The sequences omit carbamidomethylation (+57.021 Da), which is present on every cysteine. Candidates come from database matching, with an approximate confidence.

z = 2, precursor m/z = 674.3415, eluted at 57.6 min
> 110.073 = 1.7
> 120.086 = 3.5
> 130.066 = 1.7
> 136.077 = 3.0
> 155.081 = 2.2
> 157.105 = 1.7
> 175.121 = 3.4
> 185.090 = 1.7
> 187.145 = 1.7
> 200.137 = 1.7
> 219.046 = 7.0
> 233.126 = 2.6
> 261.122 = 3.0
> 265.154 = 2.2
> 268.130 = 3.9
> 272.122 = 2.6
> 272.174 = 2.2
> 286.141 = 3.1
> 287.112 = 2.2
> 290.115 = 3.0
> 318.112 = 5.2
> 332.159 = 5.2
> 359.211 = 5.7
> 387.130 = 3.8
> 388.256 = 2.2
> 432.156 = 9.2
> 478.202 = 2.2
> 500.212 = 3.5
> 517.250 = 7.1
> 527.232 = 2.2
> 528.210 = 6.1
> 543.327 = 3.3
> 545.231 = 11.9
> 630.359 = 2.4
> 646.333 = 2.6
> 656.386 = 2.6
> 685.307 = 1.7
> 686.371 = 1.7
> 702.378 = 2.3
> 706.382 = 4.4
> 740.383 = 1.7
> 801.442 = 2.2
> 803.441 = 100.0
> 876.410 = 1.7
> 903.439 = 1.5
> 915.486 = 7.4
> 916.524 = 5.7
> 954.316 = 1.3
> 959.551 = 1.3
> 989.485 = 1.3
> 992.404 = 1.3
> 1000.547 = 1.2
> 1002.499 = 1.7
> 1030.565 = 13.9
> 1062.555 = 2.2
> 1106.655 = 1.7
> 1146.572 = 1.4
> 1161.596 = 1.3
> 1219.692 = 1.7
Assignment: no peptide assigned

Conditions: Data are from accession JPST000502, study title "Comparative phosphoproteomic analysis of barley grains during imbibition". Sample details: organism: Hordeum vulgare; strain: Golden Promise; material: embryo; extract: phosphopeptide enrichment (HAMMOC, titania). Digest: trypsin. Acquisition was done on TripleTOF 5600.